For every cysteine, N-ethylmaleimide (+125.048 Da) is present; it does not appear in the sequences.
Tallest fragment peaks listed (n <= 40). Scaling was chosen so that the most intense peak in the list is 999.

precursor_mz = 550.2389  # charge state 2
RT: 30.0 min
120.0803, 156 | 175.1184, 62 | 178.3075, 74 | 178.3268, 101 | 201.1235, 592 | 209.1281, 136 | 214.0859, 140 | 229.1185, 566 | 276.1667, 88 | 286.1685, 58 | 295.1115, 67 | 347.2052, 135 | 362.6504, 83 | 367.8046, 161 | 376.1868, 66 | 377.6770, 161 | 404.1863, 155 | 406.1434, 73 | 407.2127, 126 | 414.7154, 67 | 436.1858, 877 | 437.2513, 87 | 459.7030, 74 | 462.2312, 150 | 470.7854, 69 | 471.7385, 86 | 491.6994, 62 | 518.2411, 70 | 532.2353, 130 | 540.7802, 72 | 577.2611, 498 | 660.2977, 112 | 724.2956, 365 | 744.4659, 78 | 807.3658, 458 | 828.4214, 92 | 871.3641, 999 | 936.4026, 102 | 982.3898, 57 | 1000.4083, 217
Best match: VEFM[Oxidation]DDATR
Confidence in the match: almost certain
Not ruled out: none
Modifications: oxidation on M4
Calculated mass: 1098.4652 Da
Precursor error: -1.8 ppm
Matched intensity: 77%
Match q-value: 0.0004
Ions assigned:
175.12	y1
276.17	y2
347.21	y3
462.23	y4
577.26	y5
724.30	y6
362.65	y6^2
871.36	y7
436.19	y7^2
1000.41	y8
229.12	b2
376.19	b3
660.30	y6-64
807.37	y7-64
404.19	y7-64^2
936.40	y8-64
982.39	y8-18
491.70	y8-18^2
201.12	a2
518.24	precursor-64^2
295.11	int(FM[Oxidation])
120.08	imm F

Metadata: The study's record names Yarrowia lipolytica and Rhodotorula toruloides. Sample conditions: strain: IFO0880; material: cells; method: label-free data-dependent acquisition, Orbitrap Fusion Lumos. Digestion of the proteins employed trypsin. Precursors were fragmented using HCD.